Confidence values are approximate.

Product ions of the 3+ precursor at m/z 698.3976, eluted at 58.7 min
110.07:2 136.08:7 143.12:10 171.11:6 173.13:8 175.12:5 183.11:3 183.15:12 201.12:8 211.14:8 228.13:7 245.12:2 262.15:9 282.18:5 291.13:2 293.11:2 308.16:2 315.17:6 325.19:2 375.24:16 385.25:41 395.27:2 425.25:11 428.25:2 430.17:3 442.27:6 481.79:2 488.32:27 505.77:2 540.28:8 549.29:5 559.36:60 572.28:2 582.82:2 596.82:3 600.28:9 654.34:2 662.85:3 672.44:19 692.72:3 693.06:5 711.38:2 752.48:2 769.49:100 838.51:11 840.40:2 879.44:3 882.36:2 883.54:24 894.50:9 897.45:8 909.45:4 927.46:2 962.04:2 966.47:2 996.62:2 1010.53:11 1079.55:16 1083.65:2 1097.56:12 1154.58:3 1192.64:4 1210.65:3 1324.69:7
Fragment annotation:
  175.12 y1+
  262.15 y2+
  375.24 y3+
  488.32 y4+
  559.36 y5+
  672.44 y6+
  769.49 y7+
  385.25 y7++
  883.54 y8+
  442.27 y8++
  996.62 y9+
  1083.65 y10+
  962.04 y17++
  171.11 b2+
  600.28 b5+
  897.45 b8+
  1010.53 b9+
  505.77 b9++
  1097.56 b10+
  549.29 b10++
  1210.65 b11+
  1324.69 b12+
  662.85 b12++
  711.38 b13++
  245.12 y2-NH3+
  879.44 b8-H2O+
  1079.55 b10-H2O+
  540.28 b10-H2O++
  1192.64 b11-H2O+
  596.82 b11-H2O++
  654.34 b12-NH3++
  143.12 a2+
  572.28 a5+
  692.72 prec-NH3+++
  173.13 internal SI-CO
  183.11 internal SI-H2O
  183.15 internal PL-CO
  201.12 internal SI
  211.14 internal PL
  228.13 internal LN
  282.18 internal PLA
  293.11 internal YE
  315.17 internal SLN
  325.19 internal LNP
  395.27 internal PLAL
  428.25 internal LSLN
  430.17 internal YEH
  110.07 imm. H
  136.08 imm. Y
  693.06 prec-NH3+++ isotope
Possible sequences:
- AVYEHPSILSLNPLALISR, 0.99
PTMs: none | Molecular formula: C96H157N25O27 | Precursor mass error: +1.4 ppm | Bonds covered: 13 of 18 | Protein: Biotinidase (BTD, P43251) | Residues the ladder does not order: A1-V2, Y3-H5, P6-I8

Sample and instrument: Taxonomy: Homo sapiens. These are HCD spectra.